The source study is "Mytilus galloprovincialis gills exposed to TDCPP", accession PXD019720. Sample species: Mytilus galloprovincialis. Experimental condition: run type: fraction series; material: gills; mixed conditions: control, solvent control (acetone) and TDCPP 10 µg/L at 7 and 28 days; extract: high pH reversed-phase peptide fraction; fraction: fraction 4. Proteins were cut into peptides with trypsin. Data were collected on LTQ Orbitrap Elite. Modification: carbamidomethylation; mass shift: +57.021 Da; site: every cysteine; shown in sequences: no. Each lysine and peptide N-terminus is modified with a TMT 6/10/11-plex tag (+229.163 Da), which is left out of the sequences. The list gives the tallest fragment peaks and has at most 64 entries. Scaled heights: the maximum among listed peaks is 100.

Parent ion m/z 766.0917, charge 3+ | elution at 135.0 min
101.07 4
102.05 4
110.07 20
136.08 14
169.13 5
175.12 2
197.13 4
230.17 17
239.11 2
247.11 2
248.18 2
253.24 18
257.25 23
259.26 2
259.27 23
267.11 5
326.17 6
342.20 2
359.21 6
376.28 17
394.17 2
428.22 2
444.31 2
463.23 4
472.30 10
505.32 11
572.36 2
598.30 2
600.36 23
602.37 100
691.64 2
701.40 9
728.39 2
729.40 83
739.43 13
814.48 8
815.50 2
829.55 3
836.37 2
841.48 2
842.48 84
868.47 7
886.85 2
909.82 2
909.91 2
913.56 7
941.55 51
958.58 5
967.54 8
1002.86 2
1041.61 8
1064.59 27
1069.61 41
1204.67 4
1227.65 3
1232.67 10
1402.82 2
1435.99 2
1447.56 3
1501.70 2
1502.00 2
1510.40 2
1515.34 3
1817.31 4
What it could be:
- ELQELVQYPVEHPEK | confident
PTMs: only the fixed ones
Bond coverage: 14 of 14
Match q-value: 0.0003
Protein match: Transitional endoplasmic reticulum ATPase (MGAL_10B073396, A0A8B6DJV9)
Marked peaks:
101.07 → imm. Q
102.05 → imm. E
110.07 → imm. H
136.08 → imm. Y
169.13 → internal PV-CO
197.13 → internal PV
230.17 → cleaved tag
239.11 → internal EH-CO
267.11 → internal EH
326.17 → internal PVE
342.20 → internal ELV
359.21 → b1+
376.28 → y1+
444.31 → a2+
463.23 → internal PVEH
472.30 → b2+
505.32 → y2+
572.36 → a3+
600.36 → b3+
602.37 → y3+
701.40 → a4+
729.40 → b4+
739.43 → y4+
814.48 → a5+
842.48 → b5+
868.47 → y5+
913.56 → a6+
941.55 → b6+
967.54 → y6+
1041.61 → a7+
1064.59 → y7+
1069.61 → b7+
1204.67 → a8+
1227.65 → y8+
1232.67 → b8+